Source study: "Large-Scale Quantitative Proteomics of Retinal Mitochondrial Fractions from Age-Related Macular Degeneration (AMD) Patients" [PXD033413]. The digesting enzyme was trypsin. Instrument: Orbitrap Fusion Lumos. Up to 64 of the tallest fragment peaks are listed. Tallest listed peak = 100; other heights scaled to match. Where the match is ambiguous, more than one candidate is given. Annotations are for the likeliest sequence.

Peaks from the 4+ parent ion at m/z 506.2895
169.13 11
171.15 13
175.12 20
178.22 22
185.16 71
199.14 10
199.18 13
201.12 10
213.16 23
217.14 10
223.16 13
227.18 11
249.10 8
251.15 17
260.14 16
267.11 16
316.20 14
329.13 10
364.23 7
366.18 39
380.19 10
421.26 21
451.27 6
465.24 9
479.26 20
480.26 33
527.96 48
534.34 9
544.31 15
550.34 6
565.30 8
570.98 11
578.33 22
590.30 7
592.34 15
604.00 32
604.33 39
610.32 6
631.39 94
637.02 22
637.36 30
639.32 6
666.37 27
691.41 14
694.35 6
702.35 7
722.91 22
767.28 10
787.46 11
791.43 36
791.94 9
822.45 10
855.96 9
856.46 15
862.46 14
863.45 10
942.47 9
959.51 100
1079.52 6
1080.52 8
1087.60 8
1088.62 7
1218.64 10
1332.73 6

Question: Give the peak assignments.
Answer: y1 at 175.12, y3 at 421.26, y4 at 534.34, y5 at 631.39, y5^2 at 316.20, y6 at 791.43, y7 at 862.46, y8 at 959.51, y8^2 at 480.26, y9 at 1087.60, y9^2 at 544.31, y10 at 1218.64, y11^2 at 666.37, y12^2 at 722.91, y13^3 at 527.96, y14^2 at 855.96, y14^3 at 570.98, y15^3 at 604.00, y16^3 at 637.02, b2 at 213.16, b5 at 578.33, b6 at 691.41, a2 at 185.16, a5 at 550.34, int(VV-CO) at 171.15, int(VV) at 199.14, int(II-CO) at 199.18, int(HI-CO) at 223.16, int(II) at 227.18, int(EH-H2O) at 249.10, int(HI) at 251.15, int(MK) at 260.14, int(EH) at 267.11, int(PAC[Carbamidomethyl]) at 329.13, int(HII) at 364.23, int(VEH) at 366.18, int(EHI) at 380.19, int(VVEH) at 465.24, int(VEHI) at 479.26, y15^3+i at 604.33, y16^3+i at 637.36, y14^2+i at 856.46

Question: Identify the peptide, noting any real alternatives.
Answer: IVVEHIIMKPAC[Carbamidomethyl]PLFVR [99%]

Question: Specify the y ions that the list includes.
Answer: y1, y3, y4, y5, y6, y7, y8, y9, y10, y11, y12, y13, y14, y15 and y16.